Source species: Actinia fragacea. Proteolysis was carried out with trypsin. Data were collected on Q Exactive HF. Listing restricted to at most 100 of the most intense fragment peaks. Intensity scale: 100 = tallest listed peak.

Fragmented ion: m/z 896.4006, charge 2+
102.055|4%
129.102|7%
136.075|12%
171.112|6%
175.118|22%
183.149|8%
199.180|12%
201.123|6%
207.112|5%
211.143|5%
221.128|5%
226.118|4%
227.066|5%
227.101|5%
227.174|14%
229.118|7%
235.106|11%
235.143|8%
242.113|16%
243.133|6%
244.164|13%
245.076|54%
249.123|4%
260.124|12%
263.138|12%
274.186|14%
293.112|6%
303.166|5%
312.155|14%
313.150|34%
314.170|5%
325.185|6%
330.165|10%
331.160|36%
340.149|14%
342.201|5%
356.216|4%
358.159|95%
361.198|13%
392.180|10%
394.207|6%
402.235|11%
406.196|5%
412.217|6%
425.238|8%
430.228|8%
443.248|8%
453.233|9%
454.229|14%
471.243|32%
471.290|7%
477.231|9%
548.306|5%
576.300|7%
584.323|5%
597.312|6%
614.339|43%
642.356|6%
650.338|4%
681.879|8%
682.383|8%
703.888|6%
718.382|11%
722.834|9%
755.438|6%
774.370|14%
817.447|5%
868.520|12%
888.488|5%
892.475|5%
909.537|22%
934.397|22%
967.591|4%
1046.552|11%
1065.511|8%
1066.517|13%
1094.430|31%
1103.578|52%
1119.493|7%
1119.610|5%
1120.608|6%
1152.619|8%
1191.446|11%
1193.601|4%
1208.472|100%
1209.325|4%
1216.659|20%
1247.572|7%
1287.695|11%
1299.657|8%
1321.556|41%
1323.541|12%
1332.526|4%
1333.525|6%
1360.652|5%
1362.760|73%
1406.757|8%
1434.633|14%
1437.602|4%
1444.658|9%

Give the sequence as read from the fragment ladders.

The precursor m/z of 896.4006 at charge 2+ translates to a neutral mass of 1790.787 Da.

y series | from C-terminus | start H2O + H+ (19.018):
y1 175.118: +156.100 = R
y2 274.186: +99.068 = V
y 614.339: +340.153 = a gap, not read here
y 774.370: +160.031 = C(+57.02)
y 934.397: +160.027 = C(+57.02)
y 1094.430: +160.033 = C(+57.02)
y 1208.472: +114.042 = N
y 1321.556: +113.084 = L/I
y 1434.633: +113.077 = L/I
From the last y ion up to MH+: 357.16 = a gap, not read here

b ions: N-terminus first, starting mass one proton (1.007):
b2 245.076: +244.069 = perhaps D + E, or M(+15.99) + P (order unknown)
b3 358.159: +113.083 = L/I
b4 471.243: +113.084 = L/I
b5 584.323: +113.080 = L/I
b 1332.526: +748.203 = a gap, not read here
From the last b ion to the whole peptide (MH+, less water): 441.26 = a gap, not read here

Between the cleavages of b 1332.526 and y 614.339, by the precursor mass: 154.06 = perhaps G + P (order unknown)
Between the cleavages of b 1332.526 and y 274.186, by the precursor mass: 186.09 = W

So far the sequence reads <gap 244.069>LLLNC[Carbamidomethyl]C[Carbamidomethyl]C[Carbamidomethyl]<gap 154.06>WVR, with masses in place of the unread parts. L is written for L/I.

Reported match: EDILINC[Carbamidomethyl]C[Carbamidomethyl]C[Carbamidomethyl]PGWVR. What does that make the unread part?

244.069 = ED (calculated 244.070)
154.06 = PG (calculated 154.074)
Its calculated mass is 1790.790 Da, and the precursor gives 1790.787.

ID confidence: firm, 99%
What each peak is: 102.055 a1, 175.118 y1, 199.180 IL-CO internal, 201.123 DI-CO internal, 227.066 b2-H2O, 227.174 IL internal, 229.118 DI internal, 245.076 b2, 274.186 y2, 330.165 a3, 340.149 b3-H2O, 342.201 DIL internal, 358.159 b3, 443.248 a4, 453.233 b4-H2O, 471.243 b4, 584.323 b5, 597.312 y5-NH3, 614.339 y5, 774.370 y6, 934.397 y7, 1094.430 y8, 1191.446 y9-NH3, 1208.472 y9, 1321.556 y10, 1332.526 b11, 1333.525 b11 isotope, 1434.633 y11
Likely interfering peptide: VYELAIGGTAVGTGLNTR/2 at m/z 896.49, with 263.138 b2, 392.180 b3, 576.300 b5, 718.382 y7, 817.447 y8, 888.488 y9, 1046.552 y11, 1103.578 y12, 1216.659 y13, 1287.695 y14